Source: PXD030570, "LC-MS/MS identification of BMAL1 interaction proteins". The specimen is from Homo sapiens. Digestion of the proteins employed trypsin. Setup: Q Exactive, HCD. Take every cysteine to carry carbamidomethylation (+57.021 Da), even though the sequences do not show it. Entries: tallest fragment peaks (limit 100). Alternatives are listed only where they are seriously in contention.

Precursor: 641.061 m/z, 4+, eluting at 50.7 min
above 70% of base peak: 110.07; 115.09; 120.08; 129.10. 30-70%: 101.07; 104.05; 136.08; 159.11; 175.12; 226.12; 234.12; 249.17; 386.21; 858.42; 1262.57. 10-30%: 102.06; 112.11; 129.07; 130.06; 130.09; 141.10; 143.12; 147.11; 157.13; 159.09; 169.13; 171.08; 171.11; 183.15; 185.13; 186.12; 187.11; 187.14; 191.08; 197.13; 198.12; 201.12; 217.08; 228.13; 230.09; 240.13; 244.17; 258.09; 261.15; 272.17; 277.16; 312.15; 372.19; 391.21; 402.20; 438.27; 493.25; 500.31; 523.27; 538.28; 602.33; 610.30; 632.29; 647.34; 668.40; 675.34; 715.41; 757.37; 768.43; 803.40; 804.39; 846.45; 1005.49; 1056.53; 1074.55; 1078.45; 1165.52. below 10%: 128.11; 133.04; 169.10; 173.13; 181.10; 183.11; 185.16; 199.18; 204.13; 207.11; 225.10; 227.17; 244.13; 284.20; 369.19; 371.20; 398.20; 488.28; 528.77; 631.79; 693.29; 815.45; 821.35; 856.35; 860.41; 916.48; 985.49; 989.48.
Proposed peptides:
1. [Delta:H(2)C(2)]-LHNFHQLSAPQPCFTFSHPNR (prob. 85%)
2. something unlisted (prob. 15%)
Monoisotopic mass: 2560.2182 Da; Explained intensity: 39%; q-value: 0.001; From protein: Protein arginine N-methyltransferase 5 (PRMT5, O14744); Location: 506-526
What each peak is: 120.08 is immonium F; 110.07 is immonium H; 386.21 is y3; 101.07 is immonium Q; 175.12 is y1; 249.17 is a2; 1262.57 is y10; 858.42 is y7; 610.30 is y5; 1005.49 is y8; 757.37 is y6; 402.20 is b6^2; 277.16 is b2; 675.34 is b5; 538.28 is b4; 391.21 is b3; 803.40 is b6; 493.25 is b8-H2O^2; 1056.53 is b9-H2O; 523.27 is y4; 647.34 is a5; 632.29 is y10^2 iso1; 112.11 is a1; 1074.55 is b9; 1165.52 is y9; 916.48 is b7; 631.79 is y10^2; 528.77 is b9-H2O^2; 369.19 is y3-NH3; 133.04 is immonium C(cam); 985.49 is b8-H2O